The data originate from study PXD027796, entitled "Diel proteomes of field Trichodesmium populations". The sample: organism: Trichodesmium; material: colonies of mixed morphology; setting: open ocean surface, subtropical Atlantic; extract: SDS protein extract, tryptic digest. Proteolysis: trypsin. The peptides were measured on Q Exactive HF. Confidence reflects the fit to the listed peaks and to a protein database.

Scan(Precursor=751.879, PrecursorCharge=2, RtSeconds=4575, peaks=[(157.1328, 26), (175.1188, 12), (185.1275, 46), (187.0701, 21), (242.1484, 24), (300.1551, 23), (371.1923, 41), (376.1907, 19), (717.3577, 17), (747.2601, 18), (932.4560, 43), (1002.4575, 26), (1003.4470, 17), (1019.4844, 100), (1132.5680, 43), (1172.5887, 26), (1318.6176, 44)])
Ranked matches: {"ALGEISNTNNINSR": "99%"}
PTMs: none | Theoretical neutral mass: 1501.7485 Da | Matched intensity: 89% | Bonds covered: 8 of 13 | Neutral mass: 1501.743 Da
Peak assignments: a2 (157.13); y1 (175.12); b2 (185.13); int(GE) (187.07); b3 (242.15); int(LGE) (300.16); b4 (371.19); y3 (376.19); y6 (717.36); y8 (932.46); y9-NH3 (1002.46); y9 (1019.48); y10 (1132.57); y12 (1318.62)